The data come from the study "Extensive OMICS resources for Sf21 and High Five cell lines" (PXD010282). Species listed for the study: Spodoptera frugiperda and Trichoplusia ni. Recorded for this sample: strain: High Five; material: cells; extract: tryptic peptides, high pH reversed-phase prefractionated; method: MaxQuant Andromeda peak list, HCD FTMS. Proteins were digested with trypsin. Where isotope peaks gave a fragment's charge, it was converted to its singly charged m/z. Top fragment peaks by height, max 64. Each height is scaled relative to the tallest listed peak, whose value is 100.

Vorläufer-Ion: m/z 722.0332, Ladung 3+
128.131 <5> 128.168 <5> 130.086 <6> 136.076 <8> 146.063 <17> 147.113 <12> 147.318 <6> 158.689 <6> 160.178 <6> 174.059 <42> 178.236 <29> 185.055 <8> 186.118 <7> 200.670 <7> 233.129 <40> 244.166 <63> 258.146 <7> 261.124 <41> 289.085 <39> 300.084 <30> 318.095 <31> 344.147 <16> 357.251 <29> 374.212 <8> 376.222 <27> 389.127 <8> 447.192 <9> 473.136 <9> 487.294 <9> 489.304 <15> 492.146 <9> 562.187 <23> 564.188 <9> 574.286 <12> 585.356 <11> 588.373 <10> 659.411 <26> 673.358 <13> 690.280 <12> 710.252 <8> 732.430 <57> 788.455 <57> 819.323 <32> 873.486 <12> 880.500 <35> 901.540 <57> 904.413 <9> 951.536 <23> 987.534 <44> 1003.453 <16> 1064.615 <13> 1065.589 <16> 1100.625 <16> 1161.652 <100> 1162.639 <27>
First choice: DALM[Oxidation]NEELAPYIEAVLTQK [confident]
PTMs: oxidation on M4; Calculated monoisotopic mass: 2163.0769 Da; Bond coverage: 11 of 18; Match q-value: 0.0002; Species: Trichoplusia ni; Observed mass: 2163.078 Da; Order taken from the database: D1-M4, N5-E6, L8-A9, P10-Y11, T17-Q18
Assigned peaks:
147.113 → y1 +K
376.222 → y3 +TQ
489.304 → y4 +L
588.373 → y5 +V
659.411 → y6 +A
788.455 → y7 +E
901.540 → y8 +I
1161.652 → y10 +PY
447.192 → b4
690.280 → b6 +NE
819.323 → b7 +E
1003.453 → b9 +LA
130.086 → y1-NH3
258.146 → y2-NH3
374.212 → PYI internal
574.286 → PYIEA internal
673.358 → PYIEAV internal
136.076 → imm Y